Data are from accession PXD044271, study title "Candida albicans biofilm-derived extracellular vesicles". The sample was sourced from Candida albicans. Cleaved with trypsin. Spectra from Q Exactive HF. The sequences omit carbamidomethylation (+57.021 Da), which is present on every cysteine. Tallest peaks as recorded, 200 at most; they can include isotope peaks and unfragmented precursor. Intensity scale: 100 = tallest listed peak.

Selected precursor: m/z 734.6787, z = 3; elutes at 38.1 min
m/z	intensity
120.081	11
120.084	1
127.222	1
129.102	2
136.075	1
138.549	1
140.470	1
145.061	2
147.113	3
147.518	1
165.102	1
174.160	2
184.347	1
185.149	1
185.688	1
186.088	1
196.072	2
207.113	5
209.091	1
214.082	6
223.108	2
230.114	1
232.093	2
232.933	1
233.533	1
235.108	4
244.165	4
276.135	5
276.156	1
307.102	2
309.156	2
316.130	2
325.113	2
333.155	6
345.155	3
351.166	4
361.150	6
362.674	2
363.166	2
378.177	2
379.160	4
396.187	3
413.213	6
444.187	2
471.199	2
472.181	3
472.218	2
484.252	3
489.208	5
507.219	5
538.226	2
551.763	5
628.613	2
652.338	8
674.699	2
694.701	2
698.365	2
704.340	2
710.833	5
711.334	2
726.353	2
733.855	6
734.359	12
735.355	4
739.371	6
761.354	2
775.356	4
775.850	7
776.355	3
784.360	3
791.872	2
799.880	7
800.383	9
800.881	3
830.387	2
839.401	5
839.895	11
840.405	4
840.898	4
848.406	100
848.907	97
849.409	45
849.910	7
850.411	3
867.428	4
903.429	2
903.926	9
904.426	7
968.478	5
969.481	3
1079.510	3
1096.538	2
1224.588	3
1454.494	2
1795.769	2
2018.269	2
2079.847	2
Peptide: GSSFQPPNYQQTQSPAAHEK [confident]
Theoretical neutral mass: 2201.0138 Da | Mass error: +0.2 ppm | Share of listed intensity explained: 75% | Backbone bonds with an ion: 15 of 19 | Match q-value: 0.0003 | From protein: Glycolipid 2-alpha-mannosyltransferase 1 (MNT1, Q00310) | Protein's organism: Candida albicans | Order taken from the database: G1-S2, P7-Y9, P15-A16
Annotation:
120.081: imm F
129.102: y1-H2O+
136.075: imm Y
145.061: b2+
147.113: y1+
207.113: y3++
214.082: b3-H2O+
230.114: internal QT
232.093: b3+
235.108: internal SF
276.135: internal FQ
276.156: y2+
309.156: internal PPN
345.155: internal SFQ-H2O
351.166: a4+
361.150: b4-H2O+
363.166: internal SFQ
379.160: b4+
396.187: y3-NH3+
413.213: y3+
472.218: internal PPNY
484.252: y4+
489.208: b5-H2O+
507.219: b5+
652.338: y6+
739.371: y7+
799.880: y14++
800.383: y14++ iso1
800.881: y14++ iso2
839.401: y15-H2O++
839.895: y15-NH3++
848.406: y15++
848.907: y15++ iso1
849.409: y15++ iso2
849.910: y15++ iso3
867.428: y8+
903.429: y16-H2O++
903.926: y16-NH3++
904.426: y16-NH3++ iso1
968.478: y9+
969.481: y9+ iso1
1079.510: y10-NH3+
1096.538: y10+
1224.588: y11+